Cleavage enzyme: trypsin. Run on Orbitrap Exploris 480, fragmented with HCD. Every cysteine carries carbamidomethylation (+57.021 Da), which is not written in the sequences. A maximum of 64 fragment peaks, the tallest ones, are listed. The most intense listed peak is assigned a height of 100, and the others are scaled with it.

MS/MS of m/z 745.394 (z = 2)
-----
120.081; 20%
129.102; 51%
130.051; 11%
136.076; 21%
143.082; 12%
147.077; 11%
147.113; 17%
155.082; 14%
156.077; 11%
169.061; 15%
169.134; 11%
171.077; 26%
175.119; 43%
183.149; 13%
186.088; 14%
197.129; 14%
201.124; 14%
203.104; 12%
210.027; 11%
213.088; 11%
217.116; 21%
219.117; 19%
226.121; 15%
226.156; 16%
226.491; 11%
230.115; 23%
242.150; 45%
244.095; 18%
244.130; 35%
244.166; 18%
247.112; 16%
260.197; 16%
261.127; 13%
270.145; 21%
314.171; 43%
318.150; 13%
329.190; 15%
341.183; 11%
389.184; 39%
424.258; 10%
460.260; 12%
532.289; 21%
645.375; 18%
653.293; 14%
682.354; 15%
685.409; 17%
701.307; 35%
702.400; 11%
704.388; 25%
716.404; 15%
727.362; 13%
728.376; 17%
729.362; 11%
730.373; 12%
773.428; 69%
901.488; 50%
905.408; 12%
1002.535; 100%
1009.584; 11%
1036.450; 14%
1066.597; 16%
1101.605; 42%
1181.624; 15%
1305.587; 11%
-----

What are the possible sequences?
#1 AGIM[Oxidation]VTQGALSAQAR - 99%

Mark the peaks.
y1 at 175.119 | b3 at 242.150 | int GIM[Oxidation] at 318.150 | b4 at 389.184 | b5-CH4SO at 424.258 | y5 at 532.289 | y6 at 645.375 | y7 at 716.404 | y8 at 773.428 | y9 at 901.488 | y10 at 1002.535 | y11 at 1101.605

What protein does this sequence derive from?
DNA-directed RNA polymerases I, II, and III subunit RPABC1 (RPB5, A0ABP0BFV8, Sporothrix eucalyptigena), residues 128 to 142; the same sequence is also encoded elsewhere (other genes: 1).

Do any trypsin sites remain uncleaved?
None.